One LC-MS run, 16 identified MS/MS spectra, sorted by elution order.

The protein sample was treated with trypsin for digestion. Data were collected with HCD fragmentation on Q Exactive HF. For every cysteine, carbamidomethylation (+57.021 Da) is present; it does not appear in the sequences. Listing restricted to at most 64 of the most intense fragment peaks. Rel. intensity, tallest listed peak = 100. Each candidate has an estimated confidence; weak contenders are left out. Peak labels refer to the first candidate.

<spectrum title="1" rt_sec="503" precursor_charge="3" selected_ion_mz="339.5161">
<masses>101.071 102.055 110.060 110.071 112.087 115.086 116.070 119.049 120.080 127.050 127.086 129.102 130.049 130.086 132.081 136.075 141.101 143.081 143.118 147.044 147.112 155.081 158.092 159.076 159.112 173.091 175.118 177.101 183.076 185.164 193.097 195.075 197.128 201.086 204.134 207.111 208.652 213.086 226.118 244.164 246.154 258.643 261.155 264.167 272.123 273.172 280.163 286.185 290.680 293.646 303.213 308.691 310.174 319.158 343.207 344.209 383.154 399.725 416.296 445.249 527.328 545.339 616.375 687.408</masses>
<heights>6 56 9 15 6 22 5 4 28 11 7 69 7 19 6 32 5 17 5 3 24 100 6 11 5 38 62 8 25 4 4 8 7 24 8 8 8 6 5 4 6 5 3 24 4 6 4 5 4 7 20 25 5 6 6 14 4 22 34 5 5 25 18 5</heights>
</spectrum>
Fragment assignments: y1 +R 175.118 | y2 +K 303.213 | y3 +L 416.296 | y3++ 208.652 | y4 +E 545.339 | y4++ 273.172 | y5 +A 616.375 | y5++ 308.691 | y6 +A 687.408 | y6++ 344.209 | b2 +EA 201.086 | y1-NH3 158.092 | y2-NH3 286.185 | y4-H2O 527.328 | y4-H2O++ 264.167 | y7-H2O++ 399.725 | b2-H2O 183.076 | b4-H2O 383.154 | a1 102.055 | a2 173.091 | internal AA-CO 115.086 | internal AA 143.081 | internal AEA 272.123 | immonium R-NH3 112.087
Rank 1: EAEAAELKR
Match probability: 99%
Formula: C42H73N13O16; Precursor mass error: -3.3 ppm

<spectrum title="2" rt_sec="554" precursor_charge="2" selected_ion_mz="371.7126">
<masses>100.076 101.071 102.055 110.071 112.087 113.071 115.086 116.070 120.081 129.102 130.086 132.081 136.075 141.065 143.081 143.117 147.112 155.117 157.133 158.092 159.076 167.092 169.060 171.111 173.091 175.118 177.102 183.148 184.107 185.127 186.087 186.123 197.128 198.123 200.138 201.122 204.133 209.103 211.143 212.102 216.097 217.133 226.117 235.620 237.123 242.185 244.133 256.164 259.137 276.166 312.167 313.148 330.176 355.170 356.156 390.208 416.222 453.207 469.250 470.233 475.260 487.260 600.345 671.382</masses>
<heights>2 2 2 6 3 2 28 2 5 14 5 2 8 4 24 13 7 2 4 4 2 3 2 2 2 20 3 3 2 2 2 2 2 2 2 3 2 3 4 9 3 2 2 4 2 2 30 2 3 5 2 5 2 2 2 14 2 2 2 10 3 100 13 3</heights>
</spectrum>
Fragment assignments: y1 +R 175.118 | y2 +T 276.166 | y3 +N 390.208 | y4 +P 487.260 | y4++ 244.133 | y5 +L 600.345 | y6 +A 671.382 | b2 +AA 143.081 | b3 +L 256.164 | y1-NH3 158.092 | y2-NH3 259.137 | y4-H2O 469.250 | y4-NH3 470.233 | y4-NH3++ 235.620 | a2 115.086 | internal AL-CO 157.133 | internal LP-CO 183.148 | internal PN-CO 184.107 | internal AL 185.127 | internal LP 211.143 | internal PN 212.102 | internal NT 216.097 | internal PNT 313.148 | immonium R-NH3 112.087
Rank 1: AALPNTR
Match probability: 99%
Formula: C31H55N11O10; Precursor mass error: -3.6 ppm

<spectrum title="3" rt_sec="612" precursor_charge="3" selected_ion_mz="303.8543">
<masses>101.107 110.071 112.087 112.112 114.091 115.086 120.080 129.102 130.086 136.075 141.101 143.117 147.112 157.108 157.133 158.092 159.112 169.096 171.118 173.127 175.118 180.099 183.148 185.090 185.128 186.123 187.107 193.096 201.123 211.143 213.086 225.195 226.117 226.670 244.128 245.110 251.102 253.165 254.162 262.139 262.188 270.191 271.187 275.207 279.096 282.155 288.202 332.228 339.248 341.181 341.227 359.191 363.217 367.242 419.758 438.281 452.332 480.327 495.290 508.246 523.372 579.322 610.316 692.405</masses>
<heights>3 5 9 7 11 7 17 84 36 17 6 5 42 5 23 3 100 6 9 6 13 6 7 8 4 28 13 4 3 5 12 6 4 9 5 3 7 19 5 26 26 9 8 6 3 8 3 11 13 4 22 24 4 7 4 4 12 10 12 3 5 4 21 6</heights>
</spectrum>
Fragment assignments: y1 +K 147.112 | y2 +D 262.139 | y3 +P 359.191 | y3++ 180.099 | y6++ +RPL 363.217 | y7++ +L 419.758 | b2 +AL 185.128 | b3 +R 341.227 | b3++ 171.118 | b4 +P 438.281 | y1-H2O 129.102 | y1-NH3 130.086 | y2-H2O 244.128 | y2-NH3 245.110 | y3-H2O 341.181 | a2 157.133 | internal LRP 367.242 | internal LRPL 480.327 | immonium K 101.107 | immonium R-NH3 112.087
Rank 1: ALRPLPDK
Match probability: 99%
Formula: C41H72N12O11; Precursor mass error: -3.6 ppm

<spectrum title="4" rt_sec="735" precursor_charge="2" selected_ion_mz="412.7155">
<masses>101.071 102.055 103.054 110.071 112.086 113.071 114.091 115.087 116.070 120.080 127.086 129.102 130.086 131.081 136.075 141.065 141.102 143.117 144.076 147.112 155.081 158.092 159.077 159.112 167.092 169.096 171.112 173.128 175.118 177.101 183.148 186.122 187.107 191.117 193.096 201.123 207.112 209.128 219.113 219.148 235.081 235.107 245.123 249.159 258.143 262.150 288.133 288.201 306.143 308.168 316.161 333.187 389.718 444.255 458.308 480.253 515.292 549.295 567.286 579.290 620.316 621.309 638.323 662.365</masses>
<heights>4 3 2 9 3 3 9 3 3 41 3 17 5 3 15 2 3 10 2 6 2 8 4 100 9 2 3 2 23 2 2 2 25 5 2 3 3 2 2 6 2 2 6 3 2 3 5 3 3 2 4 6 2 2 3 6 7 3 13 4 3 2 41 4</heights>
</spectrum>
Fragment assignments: y1 +R 175.118 | y2 +S 262.150 | y3 +A 333.187 | y4 +F 480.253 | y5 +S 567.286 | y6 +A 638.323 | b2 +SV 187.107 | b3 +A 258.143 | y1-NH3 158.092 | y2-NH3 245.123 | y3-NH3 316.161 | y6-H2O 620.316 | b2-H2O 169.096 | a2 159.112 | internal AS-CO 131.081 | internal AS-H2O 141.065 | internal VA-CO 143.117 | internal AS 159.077 | internal VA 171.112 | internal FA-CO 191.117 | internal SF-CO 207.112 | internal FA 219.113 | internal SF 235.107 | internal ASF-H2O 288.133 | internal ASF 306.143 | immonium R-NH3 112.086 | immonium F 120.080
Rank 1: SVASFASR
Match probability: 99%
Formula: C35H57N11O12; Precursor mass error: -2.9 ppm

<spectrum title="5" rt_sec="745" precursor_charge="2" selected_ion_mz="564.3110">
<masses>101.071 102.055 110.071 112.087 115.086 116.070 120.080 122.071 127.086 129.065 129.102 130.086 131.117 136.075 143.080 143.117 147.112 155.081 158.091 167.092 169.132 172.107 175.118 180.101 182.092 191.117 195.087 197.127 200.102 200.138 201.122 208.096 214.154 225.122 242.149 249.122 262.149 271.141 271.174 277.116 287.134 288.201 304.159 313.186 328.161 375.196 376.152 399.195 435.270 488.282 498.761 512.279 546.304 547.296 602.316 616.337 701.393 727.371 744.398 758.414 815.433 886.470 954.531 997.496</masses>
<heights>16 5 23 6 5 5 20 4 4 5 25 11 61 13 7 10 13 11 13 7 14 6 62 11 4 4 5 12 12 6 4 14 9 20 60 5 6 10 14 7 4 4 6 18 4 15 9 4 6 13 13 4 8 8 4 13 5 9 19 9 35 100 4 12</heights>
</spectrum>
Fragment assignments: y1 +R 175.118 | y2 +E 304.159 | y3 +A 375.196 | y4 +L 488.282 | y5 +Q 616.337 | y6 +Q 744.398 | y7 +A 815.433 | y8 +A 886.470 | b2 +LQ 242.149 | b3 +A 313.186 | b5 +AQ 512.279 | y1-NH3 158.091 | y2-NH3 287.134 | y6-NH3 727.371 | y9-NH3 997.496 | y9-H2O++ 498.761 | b2-NH3 225.122 | a2 214.154 | internal AA-CO 115.086 | internal AA 143.080 | internal QA-CO 172.107 | internal QA 200.102 | internal QAA 271.141 | internal AQQ 328.161 | internal QAAQ 399.195 | immonium Q 101.071 | immonium E 102.055 | immonium R-NH3 112.087
Rank 1: LQAAQQLAER
Match probability: 99%
Formula: C47H82N16O16; Precursor mass error: -1.8 ppm

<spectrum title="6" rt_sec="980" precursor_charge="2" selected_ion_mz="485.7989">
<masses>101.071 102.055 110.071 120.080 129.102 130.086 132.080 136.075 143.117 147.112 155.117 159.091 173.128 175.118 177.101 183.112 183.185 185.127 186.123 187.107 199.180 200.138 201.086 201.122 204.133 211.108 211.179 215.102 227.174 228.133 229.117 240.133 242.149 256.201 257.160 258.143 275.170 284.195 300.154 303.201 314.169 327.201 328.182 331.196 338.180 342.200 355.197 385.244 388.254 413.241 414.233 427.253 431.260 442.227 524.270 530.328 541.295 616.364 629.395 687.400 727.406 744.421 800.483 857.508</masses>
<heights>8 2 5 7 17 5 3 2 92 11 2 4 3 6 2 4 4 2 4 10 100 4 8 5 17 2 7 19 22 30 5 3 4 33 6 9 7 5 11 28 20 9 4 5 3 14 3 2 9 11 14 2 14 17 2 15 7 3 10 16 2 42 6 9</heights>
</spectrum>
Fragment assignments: y1 +K 147.112 | y2 +G 204.133 | y3 +V 303.201 | y4 +Q 431.260 | y5 +V 530.328 | y6 +V 629.395 | y7 +D 744.421 | y8 +L 857.508 | b2 +LL 227.174 | b3 +D 342.200 | y1-H2O 129.102 | y1-NH3 130.086 | y2-H2O 186.123 | y2-NH3 187.107 | y4-NH3 414.233 | a2 199.180 | internal VQ-CO 200.138 | internal LD-CO 201.122 | internal DV 215.102 | internal VQ 228.133 | internal LD 229.117 | internal DVV 314.169 | internal VVQ 327.201 | internal LDVV 427.253 | internal DVVQ 442.227 | immonium Q 101.071
Rank 1: LLDVVQVGK
Match probability: 99%
Formula: C44H79N11O13; Precursor mass error: -2.7 ppm

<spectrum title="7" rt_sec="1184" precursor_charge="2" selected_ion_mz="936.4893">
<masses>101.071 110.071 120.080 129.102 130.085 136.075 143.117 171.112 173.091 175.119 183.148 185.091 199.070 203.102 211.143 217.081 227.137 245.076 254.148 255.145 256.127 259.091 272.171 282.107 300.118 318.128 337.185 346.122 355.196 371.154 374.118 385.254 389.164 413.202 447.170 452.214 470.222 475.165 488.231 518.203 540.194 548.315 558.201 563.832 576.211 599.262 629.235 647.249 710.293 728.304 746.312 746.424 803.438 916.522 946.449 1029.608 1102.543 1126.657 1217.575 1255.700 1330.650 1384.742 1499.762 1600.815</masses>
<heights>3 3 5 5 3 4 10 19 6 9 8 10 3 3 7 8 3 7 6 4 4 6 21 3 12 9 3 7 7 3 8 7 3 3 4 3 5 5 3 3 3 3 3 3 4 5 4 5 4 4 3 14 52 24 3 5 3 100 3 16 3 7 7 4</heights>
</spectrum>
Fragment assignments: y1 +R 175.119 | y2 +P 272.171 | y3 +L 385.254 | y4 +Y 548.315 | y6 +PT 746.424 | y7 +G 803.438 | y8 +L 916.522 | y9 +I 1029.608 | y10 +P 1126.657 | y10++ 563.832 | y11 +E 1255.700 | y12 +E 1384.742 | y13 +D 1499.762 | b2 +VA 171.112 | b5 +TTD 488.231 | b7 +EE 746.312 | b15 1600.815 | y2-NH3 255.145 | b3-H2O 254.148 | b4-H2O 355.196 | b5-H2O 470.222 | b6-H2O 599.262 | b7-H2O 728.304 | a2 143.117 | internal AT 173.091 | internal PI-CO 183.148 | internal TT-H2O 185.091 | internal TT 203.102 | internal PI 211.143 | internal DE 245.076 | internal GPT 256.127 | internal EE 259.091 | internal TDE 346.122 | internal DEE 374.118 | internal ATTD 389.164 | internal TTDE 447.170 | internal TDEE 475.165 | immonium Y 136.075
Rank 1: VATTDEEPILGPTYLPR
Match probability: 99%
Formula: C84H134N20O28; Precursor mass error: -1.9 ppm
Another precursor seems to contribute: DTTIIIDGVGDEATIQGR/2 at m/z 937.48, with b2 217.081 | b3 318.128 | y9 946.449 | y11 1102.543 | y12 1217.575 | y13 1330.650

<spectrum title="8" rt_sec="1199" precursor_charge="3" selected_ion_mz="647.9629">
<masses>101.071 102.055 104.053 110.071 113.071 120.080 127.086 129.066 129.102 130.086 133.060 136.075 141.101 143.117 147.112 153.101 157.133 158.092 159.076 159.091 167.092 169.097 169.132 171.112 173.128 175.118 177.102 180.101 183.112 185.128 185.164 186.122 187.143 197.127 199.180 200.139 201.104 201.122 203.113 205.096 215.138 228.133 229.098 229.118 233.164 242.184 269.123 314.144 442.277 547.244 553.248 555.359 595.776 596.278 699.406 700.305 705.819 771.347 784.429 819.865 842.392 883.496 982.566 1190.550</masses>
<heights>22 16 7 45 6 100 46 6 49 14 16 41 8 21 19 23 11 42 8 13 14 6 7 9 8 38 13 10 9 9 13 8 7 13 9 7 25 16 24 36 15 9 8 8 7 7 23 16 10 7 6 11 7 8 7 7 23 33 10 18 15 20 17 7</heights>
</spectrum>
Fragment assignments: y1 +R 175.118 | y4 +FAC 553.248 | y7 +AAF 842.392 | y11 1190.550 | y11++ 595.776 | y13++ +GY 705.819 | y15++ +PM 819.865 | b2 +FG 205.096 | y1-NH3 158.092 | a2 177.102 | immonium M 104.053 | immonium H 110.071 | immonium F 120.080 | immonium Y 136.075 | y11++ 13C 596.278
Rank 1: FGVPMGYGGPHAAFFACR
Match probability: 90%
Formula: C90H124N24O21S2; Precursor mass error: -7.5 ppm

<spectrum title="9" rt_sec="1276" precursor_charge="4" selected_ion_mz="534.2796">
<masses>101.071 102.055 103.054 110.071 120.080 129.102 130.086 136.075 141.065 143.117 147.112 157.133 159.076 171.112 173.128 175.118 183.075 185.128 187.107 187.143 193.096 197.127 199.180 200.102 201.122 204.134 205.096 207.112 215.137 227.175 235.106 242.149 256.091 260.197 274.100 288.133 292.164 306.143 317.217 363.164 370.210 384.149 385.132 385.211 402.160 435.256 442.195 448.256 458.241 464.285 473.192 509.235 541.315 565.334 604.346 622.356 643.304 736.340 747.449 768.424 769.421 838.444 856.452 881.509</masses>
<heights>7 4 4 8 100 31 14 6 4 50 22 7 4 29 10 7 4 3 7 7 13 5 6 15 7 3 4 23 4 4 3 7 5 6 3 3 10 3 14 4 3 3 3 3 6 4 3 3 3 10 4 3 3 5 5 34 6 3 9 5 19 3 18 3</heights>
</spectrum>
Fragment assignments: y1 +K 147.112 | y2 +I 260.197 | y3++ +L 187.143 | y6 +EHE 768.424 | y7 +I 881.509 | y9++ +SL 541.315 | b6 736.340 | b7++ +M(ox) 442.195 | y1-H2O 129.102 | y1-NH3 130.086 | y5-NH3 622.356 | internal IEHE 509.235 | immonium Q 101.071 | immonium E 102.055 | immonium H 110.071 | immonium F 120.080
Rank 1: KAM(ox)FQNM(ox)AVSLIEHELIK
Match probability: 90%
Formula: C94H156N24O28S2; Precursor mass error: -3.2 ppm
Another precursor seems to contribute: GLAQGTDVSFGTFGLK/3 at m/z 533.28, with b2 171.112 | b3 242.149 | y3 317.217 | b4 370.210 | y4 464.285 | y5 565.334 | b7 643.304 | y7 769.421 | y8 856.452

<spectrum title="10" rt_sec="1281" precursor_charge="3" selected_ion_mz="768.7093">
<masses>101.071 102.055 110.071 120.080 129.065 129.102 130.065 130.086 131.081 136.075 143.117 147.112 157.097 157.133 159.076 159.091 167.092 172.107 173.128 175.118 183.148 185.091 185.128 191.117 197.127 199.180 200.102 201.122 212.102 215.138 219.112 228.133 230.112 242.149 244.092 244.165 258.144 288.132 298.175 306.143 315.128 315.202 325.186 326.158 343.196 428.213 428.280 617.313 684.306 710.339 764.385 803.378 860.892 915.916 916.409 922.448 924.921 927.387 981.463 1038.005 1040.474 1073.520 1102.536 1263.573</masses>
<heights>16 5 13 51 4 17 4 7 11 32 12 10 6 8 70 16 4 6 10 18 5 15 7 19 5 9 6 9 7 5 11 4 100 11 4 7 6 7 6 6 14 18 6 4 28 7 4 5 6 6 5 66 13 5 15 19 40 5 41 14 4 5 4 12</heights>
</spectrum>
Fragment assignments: y1 +R 175.118 | y4 +WQQ 617.313 | y5 +F 764.385 | y7 +SA 922.448 | y10 +PED 1263.573 | y11++ +R 710.339 | y12++ +W 803.378 | y13++ +D 860.892 | y14++ +Q 924.921 | y15++ +I 981.463 | y16++ +L 1038.005 | y17++ +A 1073.520 | b2 +TG 159.076 | b3 +A 230.112 | b4 +L 343.196 | y14-H2O++ 915.916 | y14-NH3++ 916.409 | b3-H2O 212.102 | b4-H2O 325.186 | a2 131.081 | a4 315.202 | internal GA 129.065 | internal AL-CO 157.133 | internal AL 185.128 | internal AF-CO 191.117 | internal AF 219.112 | internal IQ 242.149 | internal QD 244.092 | internal SAF-H2O 288.132 | internal SAF 306.143 | immonium Q 101.071 | immonium E 102.055 | immonium F 120.080 | immonium W 159.091
Rank 1: TGALIQDWRPEDSAFWQQR
Match probability: 99%
Formula: C103H150N30O31; Precursor mass error: -1.0 ppm

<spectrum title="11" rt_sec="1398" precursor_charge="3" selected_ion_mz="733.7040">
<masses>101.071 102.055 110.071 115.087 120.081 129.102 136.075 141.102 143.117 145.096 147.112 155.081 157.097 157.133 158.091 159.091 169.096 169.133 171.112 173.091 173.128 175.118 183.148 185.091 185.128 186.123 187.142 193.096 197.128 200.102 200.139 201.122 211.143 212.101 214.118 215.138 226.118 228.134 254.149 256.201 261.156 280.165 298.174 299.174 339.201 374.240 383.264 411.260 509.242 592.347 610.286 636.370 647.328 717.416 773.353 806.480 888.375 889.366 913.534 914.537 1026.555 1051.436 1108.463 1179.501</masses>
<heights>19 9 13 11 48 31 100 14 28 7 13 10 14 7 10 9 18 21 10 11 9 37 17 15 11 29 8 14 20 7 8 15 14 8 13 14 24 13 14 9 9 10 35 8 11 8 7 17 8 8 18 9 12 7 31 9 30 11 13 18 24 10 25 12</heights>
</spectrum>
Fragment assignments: y1 +R 175.118 | y4 +NGY 509.242 | y5 +T 610.286 | y6 +Y 773.353 | y7 +D 888.375 | y8 +Y 1051.436 | y9 +G 1108.463 | y10 +A 1179.501 | b2 +SP 185.091 | b3 +L 298.174 | b4 +L 411.260 | b6 +PQ 636.370 | b8 +LG 806.480 | y1-NH3 158.091 | b3-H2O 280.165 | a2 157.097 | a4 383.264 | internal LPQ 339.201 | immonium Q 101.071 | immonium Y 136.075
Rank 1: SPLLPQLGLTAGYDYTNGYR
Match probability: 99%
Formula: C100H151N25O31; Precursor mass error: -4.8 ppm

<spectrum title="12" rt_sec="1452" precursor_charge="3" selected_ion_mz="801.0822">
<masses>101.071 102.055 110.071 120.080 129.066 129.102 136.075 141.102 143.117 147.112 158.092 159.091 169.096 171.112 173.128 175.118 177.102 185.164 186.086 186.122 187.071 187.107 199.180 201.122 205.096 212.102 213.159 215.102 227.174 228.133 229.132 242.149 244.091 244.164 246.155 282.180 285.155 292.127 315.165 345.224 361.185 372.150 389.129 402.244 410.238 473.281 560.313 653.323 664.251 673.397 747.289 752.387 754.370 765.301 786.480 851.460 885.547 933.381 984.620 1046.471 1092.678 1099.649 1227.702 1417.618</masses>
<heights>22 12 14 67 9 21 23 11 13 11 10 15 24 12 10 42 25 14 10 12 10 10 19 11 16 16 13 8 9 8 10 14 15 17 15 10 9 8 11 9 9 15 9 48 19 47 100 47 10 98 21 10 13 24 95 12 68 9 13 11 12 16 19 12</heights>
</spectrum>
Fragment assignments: y1 +R 175.118 | y2 +A 246.155 | y3 +V 345.224 | y4 +G 402.244 | y5 +A 473.281 | y6 +S 560.313 | y7 +I 673.397 | y8 +L 786.480 | y9 +V 885.547 | y10 +V 984.620 | y11 +D 1099.649 | y13 +GA 1227.702 | b2 +GF 205.096 | b3 +S 292.127 | b7 664.251 | b8 +T 765.301 | b11 +PAL 1046.471 | b15 1417.618 | y1-NH3 158.092 | y2-NH3 229.132 | b8-H2O 747.289 | a2 177.102 | internal GA 129.066 | internal PA-CO 141.102 | internal VA-CO 143.117 | internal PA 169.096 | internal VA 171.112 | internal IS-CO 173.128 | internal VL-CO 185.164 | internal QG 186.086 | internal GE 187.071 | internal DV-CO 187.107 | internal LI-CO 199.180 | internal IS 201.122 | internal VL 213.159 | internal DV 215.102 | internal LI 227.174 | internal AGV 228.133 | internal LQ 242.149 | internal GAD 244.091 | internal PAL 282.180 | internal SAGV 315.165 | internal QGAD 372.150 | internal SGED 389.129 | internal PALQ 410.238 | immonium Q 101.071 | immonium E 102.055 | immonium F 120.080
Rank 1: GFSGEDATPALQGADVVLISAGVAR
Match probability: 99%
Formula: C104H169N29O36; Precursor mass error: -1.6 ppm

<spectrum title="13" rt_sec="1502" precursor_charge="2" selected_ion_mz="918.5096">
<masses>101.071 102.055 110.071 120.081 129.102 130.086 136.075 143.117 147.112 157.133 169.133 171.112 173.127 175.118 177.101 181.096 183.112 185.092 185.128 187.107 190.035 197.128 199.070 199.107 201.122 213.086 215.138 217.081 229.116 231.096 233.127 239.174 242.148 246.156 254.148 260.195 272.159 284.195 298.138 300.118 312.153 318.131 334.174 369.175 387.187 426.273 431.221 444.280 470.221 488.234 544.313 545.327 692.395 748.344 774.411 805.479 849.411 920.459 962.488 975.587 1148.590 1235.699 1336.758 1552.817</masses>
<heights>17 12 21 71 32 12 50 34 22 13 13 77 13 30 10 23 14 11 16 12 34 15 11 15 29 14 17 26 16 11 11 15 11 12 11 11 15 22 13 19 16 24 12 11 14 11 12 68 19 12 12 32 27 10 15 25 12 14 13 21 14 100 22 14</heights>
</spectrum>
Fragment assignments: y1 +K 147.112 | y2 +L 260.195 | y4 +PS 444.280 | y5 +T 545.327 | y6 +F 692.395 | y7 +L 805.479 | y9 +GL 975.587 | y11 +PY 1235.699 | y12 +T 1336.758 | y14 +SE 1552.817 | b2 +VA 171.112 | b3 +I 284.195 | y1-H2O 129.102 | y1-NH3 130.086 | y4-H2O 426.273 | a2 143.117 | internal AI-CO 157.133 | internal IS-CO 173.127 | internal TP-H2O 181.096 | internal IS-H2O 183.112 | internal PS 185.092 | internal AI 185.128 | internal SE-H2O 199.070 | internal TP 199.107 | internal IS 201.122 | internal ET-H2O 213.086 | internal SE 217.081 | internal ET 231.096 | internal AIS-H2O 254.148 | internal AIS 272.159 | internal SET-H2O 300.118 | internal SET 318.131 | internal YGL 334.174 | internal PYGLL 544.313 | immonium E 102.055 | immonium F 120.081 | immonium Y 136.075
Rank 1: VAISETPYGLLFTPSLK
Match probability: 99%
Formula: C87H138N18O25; Precursor mass error: -1.9 ppm

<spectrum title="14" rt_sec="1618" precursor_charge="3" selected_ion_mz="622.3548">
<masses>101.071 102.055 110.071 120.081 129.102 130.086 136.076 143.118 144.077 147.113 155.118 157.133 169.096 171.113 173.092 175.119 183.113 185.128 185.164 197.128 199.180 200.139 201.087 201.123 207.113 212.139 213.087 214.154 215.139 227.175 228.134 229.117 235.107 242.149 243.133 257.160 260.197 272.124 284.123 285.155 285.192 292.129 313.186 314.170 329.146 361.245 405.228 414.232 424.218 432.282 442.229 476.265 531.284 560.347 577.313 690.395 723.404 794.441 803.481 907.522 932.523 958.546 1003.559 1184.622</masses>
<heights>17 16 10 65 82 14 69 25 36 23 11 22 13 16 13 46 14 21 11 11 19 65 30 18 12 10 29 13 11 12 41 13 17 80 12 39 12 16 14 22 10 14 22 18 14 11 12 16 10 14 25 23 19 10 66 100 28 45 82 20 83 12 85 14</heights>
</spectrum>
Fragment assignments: y1 +K 147.113 | y2 +L 260.197 | y3 +T 361.245 | y4 +A 432.282 | y5 +Q 560.347 | y6 +Y 723.404 | y7 +A 794.441 | y8 +I 907.522 | b2 +NL 228.134 | b3 +G 285.155 | b10 958.546 | y1-H2O 129.102 | y1-NH3 130.086 | b5-NH3 424.218 | a2 200.139 | a3 257.160 | internal GYA 292.129 | internal QATL 414.232 | immonium Q 101.071 | immonium Y 136.076
Rank 1: NLGVGLGYALIAYQATLK
Match probability: 99%
Formula: C87H141N21O24; Precursor mass error: -1.7 ppm

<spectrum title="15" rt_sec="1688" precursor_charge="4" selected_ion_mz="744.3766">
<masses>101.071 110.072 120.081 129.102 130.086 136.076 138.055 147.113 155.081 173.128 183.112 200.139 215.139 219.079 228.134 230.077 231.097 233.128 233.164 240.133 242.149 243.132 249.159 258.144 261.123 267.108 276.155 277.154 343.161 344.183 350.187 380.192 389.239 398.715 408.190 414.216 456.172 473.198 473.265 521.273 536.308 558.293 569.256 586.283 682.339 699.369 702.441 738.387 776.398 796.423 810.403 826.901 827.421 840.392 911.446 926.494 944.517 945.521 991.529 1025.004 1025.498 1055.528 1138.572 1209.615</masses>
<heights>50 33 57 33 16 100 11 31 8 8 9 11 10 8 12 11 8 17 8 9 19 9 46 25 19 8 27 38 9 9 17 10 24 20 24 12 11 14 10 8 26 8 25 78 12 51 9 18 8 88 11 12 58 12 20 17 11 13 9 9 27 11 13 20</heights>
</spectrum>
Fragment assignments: y1 +K 147.113 | y2 +E 276.155 | y3 +I 389.239 | y4 +F 536.308 | y6 +PY 796.423 | y6++ 398.715 | y7 +D 911.446 | y8 +N 1025.498 | y9 +L 1138.572 | y10 +A 1209.615 | y17++ 1025.004 | b4 473.198 | b5 +L 586.283 | b6 +L 699.369 | b6++ 350.187 | b7 +Q 827.421 | b7++ 414.216 | b8 +V 926.494 | b14++ 826.901 | y1-H2O 129.102 | y1-NH3 130.086 | y2-H2O 258.144 | b4-NH3 456.172 | b5-NH3 569.256 | b6-NH3 682.339 | b7-NH3 810.403 | internal NL-CO 200.139 | internal EL-CO 215.139 | internal AM(ox) 219.079 | internal NL 228.134 | internal DN 230.077 | internal PY-CO 233.128 | internal LQ 242.149 | internal EL 243.132 | internal PY 261.123 | internal EH 267.108 | internal DNL 343.161 | internal LEH 380.192 | internal PYF 408.190 | internal PYFI 521.273 | immonium Q 101.071 | immonium H 110.072 | immonium F 120.081 | immonium Y 136.076
Rank 1: KDDNLLQVAM(ox)ELEHIALNDPYFIEK
Match probability: 99%
Formula: C133H208N32O43S; Precursor mass error: -0.7 ppm

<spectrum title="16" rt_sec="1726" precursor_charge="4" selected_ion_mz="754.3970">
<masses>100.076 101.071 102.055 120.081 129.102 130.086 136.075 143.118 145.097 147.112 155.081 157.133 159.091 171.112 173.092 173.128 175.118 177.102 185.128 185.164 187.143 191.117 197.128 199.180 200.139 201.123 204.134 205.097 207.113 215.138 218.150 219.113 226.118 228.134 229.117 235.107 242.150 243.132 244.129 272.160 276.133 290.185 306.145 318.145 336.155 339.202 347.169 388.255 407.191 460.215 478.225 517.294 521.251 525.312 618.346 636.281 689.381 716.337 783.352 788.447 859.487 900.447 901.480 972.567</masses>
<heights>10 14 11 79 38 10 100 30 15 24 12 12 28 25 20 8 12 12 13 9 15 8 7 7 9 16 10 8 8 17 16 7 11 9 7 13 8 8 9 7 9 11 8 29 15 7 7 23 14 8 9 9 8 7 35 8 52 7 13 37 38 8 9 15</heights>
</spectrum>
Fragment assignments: y1 +K 147.112 | y2 +A 218.150 | y4 +GL 388.255 | y5 +E 517.294 | y6 +T 618.346 | y7 +A 689.381 | y8 +V 788.447 | y9 +A 859.487 | y10 +I 972.567 | b2 +AT 173.092 | b3 +Y 336.155 | b4 +A 407.191 | b5 +A 478.225 | y1-H2O 129.102 | y1-NH3 130.086 | y2-H2O 200.139 | y2-NH3 201.123 | b2-H2O 155.081 | b3-H2O 318.145 | b5-H2O 460.215 | a2 145.097 | internal AV-CO 143.118 | internal AI-CO 157.133 | internal AV 171.112 | internal FG-CO 177.102 | internal AI 185.128 | internal AF-CO 191.117 | internal FG 205.097 | internal YA-CO 207.113 | internal IE-CO 215.138 | internal AF 219.113 | internal YA 235.107 | internal AVA 242.150 | internal IE 243.132 | internal KD 244.129 | internal VAT 272.160 | internal AFG 276.133 | internal YAA 306.145 | internal AAFG 347.169 | immonium E 102.055 | immonium F 120.081 | immonium Y 136.075
Rank 1: ATYAAFGFAATAAIETKDEIIAVATEGLAK
Match probability: 90%
Formula: C137H216N32O44; Precursor mass error: -2.0 ppm